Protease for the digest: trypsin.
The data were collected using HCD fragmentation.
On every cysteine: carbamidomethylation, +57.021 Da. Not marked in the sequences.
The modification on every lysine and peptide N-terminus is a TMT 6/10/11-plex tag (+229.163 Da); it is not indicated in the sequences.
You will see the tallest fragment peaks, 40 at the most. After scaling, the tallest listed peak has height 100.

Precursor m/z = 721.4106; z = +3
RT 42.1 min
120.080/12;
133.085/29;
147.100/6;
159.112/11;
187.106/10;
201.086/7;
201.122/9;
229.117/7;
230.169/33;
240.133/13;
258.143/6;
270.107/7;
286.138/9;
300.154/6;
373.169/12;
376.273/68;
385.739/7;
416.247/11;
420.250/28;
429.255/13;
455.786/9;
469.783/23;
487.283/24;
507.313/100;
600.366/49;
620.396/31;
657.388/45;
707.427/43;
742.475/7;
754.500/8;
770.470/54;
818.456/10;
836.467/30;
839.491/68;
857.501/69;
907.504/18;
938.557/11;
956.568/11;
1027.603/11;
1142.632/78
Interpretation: WAIGLSVADLAESIMK
Chance of being right: 0.99
Modified residues: only the fixed ones
Elemental formula: C93[13C]8H166N20[15N]2O27S
Intensity explained: 86%
Neutral mass: 2161.210 Da
Specificity: one end was not made by the enzyme
Order not fixed by the main ion series: none
Assignments: [(159.112, "internal SV-CO"), (187.106, "internal SV"), (201.086, "internal AE"), (201.122, "internal LS"), (229.117, "internal DL"), (230.169, "whole tag"), (240.133, "internal GLS-H2O"), (258.143, "internal GLS"), (286.138, "internal VAD"), (300.154, "internal ADL"), (373.169, "internal SVAD"), (376.273, "y1"), (416.247, "b1"), (487.283, "b2"), (507.313, "y2"), (600.366, "b3"), (620.396, "y3"), (657.388, "b4"), (707.427, "y4"), (742.475, "a5"), (770.470, "b5"), (818.456, "y5-H2O"), (836.467, "y5"), (839.491, "b6-H2O"), (857.501, "b6"), (907.504, "y6"), (938.557, "b7-H2O"), (956.568, "b7"), (1027.603, "b8"), (1142.632, "b9")]